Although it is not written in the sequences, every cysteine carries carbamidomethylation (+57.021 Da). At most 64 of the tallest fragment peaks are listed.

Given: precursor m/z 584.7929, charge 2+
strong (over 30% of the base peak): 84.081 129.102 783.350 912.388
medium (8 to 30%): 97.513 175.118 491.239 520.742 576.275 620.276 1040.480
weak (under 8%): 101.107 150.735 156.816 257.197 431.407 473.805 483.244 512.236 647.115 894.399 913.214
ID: KKEYEGQMR
Estimated confidence: 99%
Molecular formula: C49H81N15O16S; Calculated monoisotopic mass: 1167.5706 Da; Matched intensity: 71%; Cleavages seen: 6 of 8; Observed mass: 1167.571 Da; Order not shown by the fragments: G6-M8
Identified fragments: 84.081: Imm-K-NH3 | 101.107: a1 | 175.118: y1 | 257.197: b2 | 491.239: y4 | 512.236: y8-NH3++ | 520.742: y8++ | 576.275: prec-NH3++ | 620.276: y5 | 783.350: y6 | 912.388: y7 | 1040.480: y8

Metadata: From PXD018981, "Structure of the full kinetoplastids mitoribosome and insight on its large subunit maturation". Species in the dataset: Leishmania tarentolae and Trypanosoma cruzi cruzi. Cleaved with trypsin. Run on Q Exactive.